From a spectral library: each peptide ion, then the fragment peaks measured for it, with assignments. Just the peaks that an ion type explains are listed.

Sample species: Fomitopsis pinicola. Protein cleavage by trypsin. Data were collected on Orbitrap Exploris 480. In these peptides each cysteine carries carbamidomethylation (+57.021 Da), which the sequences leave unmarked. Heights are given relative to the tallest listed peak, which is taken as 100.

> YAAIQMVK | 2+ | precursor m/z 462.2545
<peaks>
129.1027 : 9.9% [y1-18]
130.0865 : 4.1% [y1-17]
136.0756 : 100.0% [imm Y]
147.1129 : 10.7% [y1]
207.1130 : 38.5% [a2]
235.1073 : 14.9% [b2]
242.1502 : 4.7% [internal IQ]
246.1807 : 4.9% [y2]
313.1886 : 12.4% [internal AIQ]
377.2217 : 5.0% [y3]
505.2795 : 7.0% [y4]
618.3608 : 5.2% [y5]
689.4017 : 19.2% [y6]
760.4363 : 13.4% [y7]
</peaks>
Conf.: 95%
Next best: YAALQMVK 5%